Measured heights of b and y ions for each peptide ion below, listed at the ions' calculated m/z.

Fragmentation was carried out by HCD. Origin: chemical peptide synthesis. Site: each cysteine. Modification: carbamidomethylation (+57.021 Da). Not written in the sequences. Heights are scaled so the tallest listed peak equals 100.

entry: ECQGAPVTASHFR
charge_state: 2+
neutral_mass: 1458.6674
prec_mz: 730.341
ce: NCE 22
mz_values: [914.484, 546.198, 585.804, 718.363, 1042.543, 290.081, 1170.601]
intensity_values: [100, 29, 14, 14, 14, 7, 7]
annotation: ["y8", "b5", "y11²⁺", "y6", "y10", "b2", "y11"]

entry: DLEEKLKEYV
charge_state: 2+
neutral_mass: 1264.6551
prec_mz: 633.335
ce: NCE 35
mz_values: [229.118, 281.150, 358.161, 538.287, 118.086, 908.509, 728.383, 1037.551, 985.520, 487.203, 651.371, 574.795, 575.821, 779.466, 493.264, 519.279, 615.298, 856.477, 454.758]
intensity_values: [100, 47, 30, 24, 23, 23, 21, 20, 18, 15, 15, 14, 14, 14, 11, 9, 5, 5, 4]
annotation: ["b2", "y2", "b3", "y4", "y1", "y7", "b6", "y8", "b8", "b4", "y5", "b9²⁺", "y9²⁺", "y6", "b8²⁺", "y8²⁺", "b5", "b7", "y7²⁺"]

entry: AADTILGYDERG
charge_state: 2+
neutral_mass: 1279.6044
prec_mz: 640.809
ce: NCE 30
mz_values: [809.379, 696.295, 359.156, 361.183, 922.463, 472.240, 258.108, 143.081, 639.273, 476.210, 1023.511, 1138.537, 232.140, 585.324]
intensity_values: [100, 95, 32, 26, 18, 17, 13, 12, 11, 8, 8, 8, 4, 4]
annotation: ["y7", "y6", "b4", "y3", "y8", "b5", "b3", "b2", "y5", "y4", "y9", "y10", "y2", "b6"]